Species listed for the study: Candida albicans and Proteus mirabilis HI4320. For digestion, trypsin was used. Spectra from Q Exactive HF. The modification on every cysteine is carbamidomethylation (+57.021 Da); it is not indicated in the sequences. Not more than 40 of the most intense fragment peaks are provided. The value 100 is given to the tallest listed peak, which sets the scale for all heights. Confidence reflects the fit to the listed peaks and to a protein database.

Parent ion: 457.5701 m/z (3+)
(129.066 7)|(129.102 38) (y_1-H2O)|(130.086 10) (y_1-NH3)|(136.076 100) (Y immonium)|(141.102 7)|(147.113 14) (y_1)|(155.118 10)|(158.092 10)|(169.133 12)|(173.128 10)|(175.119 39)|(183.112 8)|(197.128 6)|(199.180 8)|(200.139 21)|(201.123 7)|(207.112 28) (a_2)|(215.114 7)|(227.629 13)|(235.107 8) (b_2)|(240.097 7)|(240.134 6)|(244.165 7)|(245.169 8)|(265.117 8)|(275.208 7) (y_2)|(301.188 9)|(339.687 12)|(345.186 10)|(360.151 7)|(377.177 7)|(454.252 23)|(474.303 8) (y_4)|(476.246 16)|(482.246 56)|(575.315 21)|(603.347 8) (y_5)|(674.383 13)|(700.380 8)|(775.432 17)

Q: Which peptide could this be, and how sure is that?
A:
1. YAYEQIEAQKK, probability 0.99
Probable co-eluting peptide: RTSHITVVVSDR (3+), giving y_1 175.12, b_3 345.19, y_3 377.18, y_4 476.25, b_4 482.25, y_5 575.32, y_6 674.38, y_7 775.43